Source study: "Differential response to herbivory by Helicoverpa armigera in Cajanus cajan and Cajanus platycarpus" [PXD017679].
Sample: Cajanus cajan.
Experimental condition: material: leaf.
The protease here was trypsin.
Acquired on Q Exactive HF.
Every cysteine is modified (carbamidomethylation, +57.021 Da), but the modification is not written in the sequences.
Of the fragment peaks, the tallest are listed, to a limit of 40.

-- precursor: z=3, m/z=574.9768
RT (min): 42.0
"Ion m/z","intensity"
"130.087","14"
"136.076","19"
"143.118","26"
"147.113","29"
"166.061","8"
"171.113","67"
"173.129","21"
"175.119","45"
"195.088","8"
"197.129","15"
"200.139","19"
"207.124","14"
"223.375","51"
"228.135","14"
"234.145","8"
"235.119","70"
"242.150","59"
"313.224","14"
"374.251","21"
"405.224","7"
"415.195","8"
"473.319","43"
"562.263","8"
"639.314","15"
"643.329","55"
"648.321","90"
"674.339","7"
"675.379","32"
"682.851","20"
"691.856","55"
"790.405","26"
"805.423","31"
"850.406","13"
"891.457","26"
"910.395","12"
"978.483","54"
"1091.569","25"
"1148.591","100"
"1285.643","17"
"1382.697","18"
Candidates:
* IGAVPHGLSTDSDVAKR (99%)
Mods: none; Elemental formula: C73H123N23O25; Calculated monoisotopic mass: 1721.9060 Da; Share of listed intensity explained: 73%; Cleavages seen: 14 of 16; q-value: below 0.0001; From protein: Endoplasmin homolog (KK1_039948, A0A151R836); Organism: Cajanus cajan
Interpreted peaks: 175.119 [y1] | 374.251 [y3] | 473.319 [y4] | 675.379 [y6] | 790.405 [y7] | 891.457 [y8] | 978.483 [y9] | 1091.569 [y10] | 1148.591 [y11] | 1285.643 [y12] | 643.329 [y12++] | 1382.697 [y13] | 691.856 [y13++] | 805.423 [y16++] | 171.113 [b2] | 242.150 [b3] | 682.851 [y13-H2O++] | 143.118 [a2] | 195.088 [internal HG] | 197.129 [internal VP] | 200.139 [internal AK] | 207.124 [internal PH-CO] | 228.135 [internal GAV] | 235.119 [internal PH] | 405.224 [internal AVPH]